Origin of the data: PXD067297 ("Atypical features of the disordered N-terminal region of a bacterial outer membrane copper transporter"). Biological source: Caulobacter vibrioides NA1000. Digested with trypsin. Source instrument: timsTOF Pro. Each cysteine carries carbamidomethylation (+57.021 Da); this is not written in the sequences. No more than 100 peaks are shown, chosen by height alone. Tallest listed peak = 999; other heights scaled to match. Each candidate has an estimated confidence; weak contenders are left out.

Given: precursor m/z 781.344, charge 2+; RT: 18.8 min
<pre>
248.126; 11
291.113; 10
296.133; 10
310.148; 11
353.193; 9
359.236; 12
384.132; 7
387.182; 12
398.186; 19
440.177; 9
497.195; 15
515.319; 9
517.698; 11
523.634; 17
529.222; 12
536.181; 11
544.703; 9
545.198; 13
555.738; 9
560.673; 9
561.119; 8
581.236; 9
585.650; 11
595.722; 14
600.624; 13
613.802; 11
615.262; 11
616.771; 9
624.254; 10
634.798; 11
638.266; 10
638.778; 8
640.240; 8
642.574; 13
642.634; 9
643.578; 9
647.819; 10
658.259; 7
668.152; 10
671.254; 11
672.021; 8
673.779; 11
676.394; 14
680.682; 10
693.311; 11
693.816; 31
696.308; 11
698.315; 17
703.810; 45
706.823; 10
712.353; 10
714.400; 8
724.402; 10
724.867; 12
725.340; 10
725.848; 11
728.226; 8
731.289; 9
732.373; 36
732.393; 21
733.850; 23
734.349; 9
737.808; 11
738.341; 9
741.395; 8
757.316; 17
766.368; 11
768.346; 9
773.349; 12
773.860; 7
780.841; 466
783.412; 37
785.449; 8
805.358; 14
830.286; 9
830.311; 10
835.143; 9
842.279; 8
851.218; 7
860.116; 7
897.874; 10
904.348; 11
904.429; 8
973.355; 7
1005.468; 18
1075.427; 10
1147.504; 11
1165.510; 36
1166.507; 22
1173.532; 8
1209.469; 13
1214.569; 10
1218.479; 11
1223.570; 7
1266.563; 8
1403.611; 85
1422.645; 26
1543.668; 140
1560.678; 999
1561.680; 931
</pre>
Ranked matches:
1. SAHTCTGDGNAMALR [fair]
Peak annotations: 1403.61 y13, 1165.51 y11, 732.37 y7, 1166.51 y11 iso1, 1005.47 y10, 359.24 y3, 1147.50 y11-H2O, 830.31 b8, 296.13 b3, 640.24 b6-H2O, 904.43 y9, 1266.56 y12, 658.26 b6